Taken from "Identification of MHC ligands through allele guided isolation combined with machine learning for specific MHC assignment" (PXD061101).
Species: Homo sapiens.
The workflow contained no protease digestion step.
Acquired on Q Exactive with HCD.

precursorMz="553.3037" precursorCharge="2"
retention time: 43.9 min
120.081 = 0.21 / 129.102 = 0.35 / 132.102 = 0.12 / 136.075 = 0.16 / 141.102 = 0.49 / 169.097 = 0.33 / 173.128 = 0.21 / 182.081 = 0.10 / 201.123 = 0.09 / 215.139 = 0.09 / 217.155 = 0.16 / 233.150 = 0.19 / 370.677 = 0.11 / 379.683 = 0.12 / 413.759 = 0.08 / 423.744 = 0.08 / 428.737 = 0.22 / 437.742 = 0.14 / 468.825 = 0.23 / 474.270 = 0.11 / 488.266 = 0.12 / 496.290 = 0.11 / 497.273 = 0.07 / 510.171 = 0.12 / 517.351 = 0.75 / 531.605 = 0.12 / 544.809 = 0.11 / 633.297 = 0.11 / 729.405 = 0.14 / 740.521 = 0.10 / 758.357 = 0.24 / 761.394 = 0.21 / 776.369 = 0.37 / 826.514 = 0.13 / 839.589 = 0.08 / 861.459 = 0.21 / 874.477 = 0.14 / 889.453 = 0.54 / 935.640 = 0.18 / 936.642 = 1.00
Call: NRYPASSLVV [probable]
Chemical formula: C49H80N14O15
Share of listed intensity explained: 23%
Observed mass: 1104.593 Da
Order taken from the database: R2-S7
Peaks accounted for: 136.075 Imm-Y; 217.155 y2; 379.683 b7-H2O++; 496.290 y9++; 758.357 b7-H2O; 776.369 b7; 861.459 a8; 889.453 b8